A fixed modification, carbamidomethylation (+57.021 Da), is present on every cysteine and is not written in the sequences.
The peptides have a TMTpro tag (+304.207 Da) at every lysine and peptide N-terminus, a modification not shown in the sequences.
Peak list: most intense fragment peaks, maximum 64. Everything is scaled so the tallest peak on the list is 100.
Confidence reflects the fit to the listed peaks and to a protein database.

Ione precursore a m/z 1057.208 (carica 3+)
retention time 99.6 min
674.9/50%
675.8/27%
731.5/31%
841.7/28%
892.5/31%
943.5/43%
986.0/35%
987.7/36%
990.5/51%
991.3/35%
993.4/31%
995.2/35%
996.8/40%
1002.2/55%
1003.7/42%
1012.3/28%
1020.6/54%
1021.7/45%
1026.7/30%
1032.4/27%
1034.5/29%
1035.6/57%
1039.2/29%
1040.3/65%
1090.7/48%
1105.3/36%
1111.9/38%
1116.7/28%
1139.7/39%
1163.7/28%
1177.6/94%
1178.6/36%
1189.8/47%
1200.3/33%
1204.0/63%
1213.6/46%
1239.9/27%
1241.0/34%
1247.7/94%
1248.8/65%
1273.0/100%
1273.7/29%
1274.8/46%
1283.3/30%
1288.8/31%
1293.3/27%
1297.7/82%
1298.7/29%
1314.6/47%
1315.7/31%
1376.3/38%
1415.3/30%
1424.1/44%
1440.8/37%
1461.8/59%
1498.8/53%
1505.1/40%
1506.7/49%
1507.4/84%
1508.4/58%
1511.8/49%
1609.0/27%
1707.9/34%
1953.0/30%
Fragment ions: none
Likeliest peptide: unassigned
Observed mass: 3168.602 Da

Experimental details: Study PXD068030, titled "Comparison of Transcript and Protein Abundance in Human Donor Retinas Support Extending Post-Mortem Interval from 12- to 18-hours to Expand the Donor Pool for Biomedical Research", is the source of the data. Taxon: Homo sapiens. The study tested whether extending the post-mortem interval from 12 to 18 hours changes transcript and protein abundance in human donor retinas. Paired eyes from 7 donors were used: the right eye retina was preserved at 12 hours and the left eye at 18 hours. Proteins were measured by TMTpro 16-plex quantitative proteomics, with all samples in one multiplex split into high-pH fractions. Sample details: material: retina (macular punch inferior to fovea); mixed in multiplex: post-mortem interval 12 h and 18 h, 7 donors; fraction: high pH fraction 50% acetonitrile. The proteins underwent trypsin digestion. Mass spectrometer Orbitrap Eclipse, fragmentation CID. Fragment tolerance: 0.5 m/z.